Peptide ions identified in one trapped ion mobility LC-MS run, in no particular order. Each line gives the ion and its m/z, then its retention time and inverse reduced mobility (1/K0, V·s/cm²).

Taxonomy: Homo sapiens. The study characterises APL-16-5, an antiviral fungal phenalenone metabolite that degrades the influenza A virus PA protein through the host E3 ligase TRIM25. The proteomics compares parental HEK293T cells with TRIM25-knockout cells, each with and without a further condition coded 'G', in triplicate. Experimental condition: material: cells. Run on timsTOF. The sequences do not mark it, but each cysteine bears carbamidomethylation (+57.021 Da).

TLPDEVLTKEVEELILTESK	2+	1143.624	86.9	1.327
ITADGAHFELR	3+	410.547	30.3	0.799
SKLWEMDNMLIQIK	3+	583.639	69.9	0.837
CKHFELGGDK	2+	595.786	8.8	0.910
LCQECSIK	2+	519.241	9.6	0.878
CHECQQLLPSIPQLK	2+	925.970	53.4	1.147
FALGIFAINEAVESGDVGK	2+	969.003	83.1	1.252
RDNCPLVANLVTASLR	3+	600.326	62.1	0.926
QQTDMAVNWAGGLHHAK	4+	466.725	29.8	0.765
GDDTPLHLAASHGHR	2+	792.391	13.1	1.049
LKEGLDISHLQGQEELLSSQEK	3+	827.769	46.9	0.990
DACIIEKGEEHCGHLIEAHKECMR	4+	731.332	21.0	0.982
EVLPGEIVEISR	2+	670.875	55.3	0.966
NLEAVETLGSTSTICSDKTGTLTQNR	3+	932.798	45.6	1.105
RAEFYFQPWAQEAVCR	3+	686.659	60.2	0.870
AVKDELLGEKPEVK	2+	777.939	23.3	1.068
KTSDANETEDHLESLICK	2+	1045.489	37.7	1.194
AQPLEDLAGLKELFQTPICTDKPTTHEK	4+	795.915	73.2	0.988
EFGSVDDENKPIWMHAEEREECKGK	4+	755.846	30.9	0.930
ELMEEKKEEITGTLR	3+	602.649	25.8	0.860
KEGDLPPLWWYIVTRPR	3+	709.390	78.2	0.986
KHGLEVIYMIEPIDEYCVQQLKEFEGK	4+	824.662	75.7	0.986
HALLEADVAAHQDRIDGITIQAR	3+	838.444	43.3	1.037
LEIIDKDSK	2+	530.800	16.2	0.869
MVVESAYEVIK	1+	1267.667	46.1	1.298
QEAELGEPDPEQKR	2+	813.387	12.9	1.058
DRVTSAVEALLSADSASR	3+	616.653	71.6	0.910
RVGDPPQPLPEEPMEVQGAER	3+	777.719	39.4	0.921
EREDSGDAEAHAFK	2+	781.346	7.8	1.036
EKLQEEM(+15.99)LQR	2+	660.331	10.4	0.957
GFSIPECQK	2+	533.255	29.0	0.860
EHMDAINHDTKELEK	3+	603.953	11.5	0.872
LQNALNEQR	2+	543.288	11.5	0.867
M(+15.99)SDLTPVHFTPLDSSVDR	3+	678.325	52.2	0.878
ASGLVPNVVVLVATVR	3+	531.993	83.8	0.852
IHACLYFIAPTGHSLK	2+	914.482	46.5	1.212
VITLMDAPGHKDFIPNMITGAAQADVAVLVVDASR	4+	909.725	85.6	1.010
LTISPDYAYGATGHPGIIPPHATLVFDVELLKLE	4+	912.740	83.9	0.998
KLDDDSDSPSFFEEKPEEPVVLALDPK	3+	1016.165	67.4	1.060
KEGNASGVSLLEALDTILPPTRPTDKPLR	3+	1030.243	78.8	1.092
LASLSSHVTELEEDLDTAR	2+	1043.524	58.5	1.260
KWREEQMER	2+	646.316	7.4	0.946
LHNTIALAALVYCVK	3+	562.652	65.4	0.897
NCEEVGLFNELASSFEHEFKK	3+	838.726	81.9	0.989
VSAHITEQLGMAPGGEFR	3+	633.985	43.5	0.858
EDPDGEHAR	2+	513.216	4.6	0.832
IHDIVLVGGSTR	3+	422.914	30.2	0.770
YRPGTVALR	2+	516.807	14.9	0.871
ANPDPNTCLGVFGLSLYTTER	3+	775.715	78.6	1.014
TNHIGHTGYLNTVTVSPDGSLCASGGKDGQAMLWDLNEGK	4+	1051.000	57.1	1.018
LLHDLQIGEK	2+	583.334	29.5	0.921
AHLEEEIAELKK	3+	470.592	27.7	0.770
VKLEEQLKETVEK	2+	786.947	26.4	1.086
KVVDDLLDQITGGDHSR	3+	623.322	53.8	0.910
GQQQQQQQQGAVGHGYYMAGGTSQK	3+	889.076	16.2	0.972
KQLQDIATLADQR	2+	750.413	33.1	1.035
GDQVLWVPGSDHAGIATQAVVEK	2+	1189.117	54.2	1.297
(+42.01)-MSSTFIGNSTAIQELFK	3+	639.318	73.8	0.825
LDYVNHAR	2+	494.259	9.4	0.860
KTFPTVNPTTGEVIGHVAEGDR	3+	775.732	40.4	1.045
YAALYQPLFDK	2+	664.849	58.6	0.967
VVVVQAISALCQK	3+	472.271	56.5	0.816